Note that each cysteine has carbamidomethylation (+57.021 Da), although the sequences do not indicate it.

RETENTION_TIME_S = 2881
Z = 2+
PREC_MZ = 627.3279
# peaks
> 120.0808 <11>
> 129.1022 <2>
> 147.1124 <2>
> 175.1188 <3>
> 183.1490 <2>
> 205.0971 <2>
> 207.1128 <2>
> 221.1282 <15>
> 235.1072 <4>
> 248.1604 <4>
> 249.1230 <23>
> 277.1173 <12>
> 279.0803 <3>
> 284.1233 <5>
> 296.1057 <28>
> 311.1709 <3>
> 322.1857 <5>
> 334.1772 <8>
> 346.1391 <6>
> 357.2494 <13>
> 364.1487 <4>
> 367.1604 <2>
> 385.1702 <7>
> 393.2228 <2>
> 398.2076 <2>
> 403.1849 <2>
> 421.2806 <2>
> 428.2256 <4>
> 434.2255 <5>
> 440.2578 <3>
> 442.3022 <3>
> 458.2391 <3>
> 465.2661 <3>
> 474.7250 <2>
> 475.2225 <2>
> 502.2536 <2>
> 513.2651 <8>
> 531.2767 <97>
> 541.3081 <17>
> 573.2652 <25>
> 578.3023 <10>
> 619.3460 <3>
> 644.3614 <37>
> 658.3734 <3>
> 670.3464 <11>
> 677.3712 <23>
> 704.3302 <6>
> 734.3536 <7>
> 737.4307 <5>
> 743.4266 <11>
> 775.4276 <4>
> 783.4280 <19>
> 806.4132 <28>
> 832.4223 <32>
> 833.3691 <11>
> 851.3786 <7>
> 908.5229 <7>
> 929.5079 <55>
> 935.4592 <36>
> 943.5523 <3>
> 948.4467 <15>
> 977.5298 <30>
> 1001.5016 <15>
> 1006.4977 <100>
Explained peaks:
y_1+ 147.1124
y_2+ 248.1604
y_4+ 434.2255
y_5+ 531.2767
y_6+ 644.3614
y_7+ 743.4266
y_9+ 977.5298
b_2+ 277.1173
b_3+ 364.1487
b_9+ 1006.4977
y_1-H2O+ 129.1022
y_5-H2O+ 513.2651
b_3-H2O+ 346.1391
a_2+ 249.1230
int(SF-CO) 207.1128
int(SF) 235.1072
int(PGE) 284.1233
int(SFV) 334.1772
int(PGET) 385.1702
immonium F 120.0808
Ranked matches:
#1 FESFVLPGETK | 90%
Mass error: +5.8 ppm; Explained intensity: 46%; Protein match: Uncharacterized protein (CHLRE_09g405050v5, A0A2K3DCJ3); Protein's organism: Chlamydomonas reinhardtii

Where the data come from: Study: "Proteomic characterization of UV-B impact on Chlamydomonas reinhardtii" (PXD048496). This sample is of Chlamydomonas reinhardtii origin. Experimental condition: material: cells, membrane-enriched pellet; treatment: control (UV-B blocked); time: 16 h; medium: High Salt Medium. The sample was digested using trypsin. MS used: Q Exactive HF.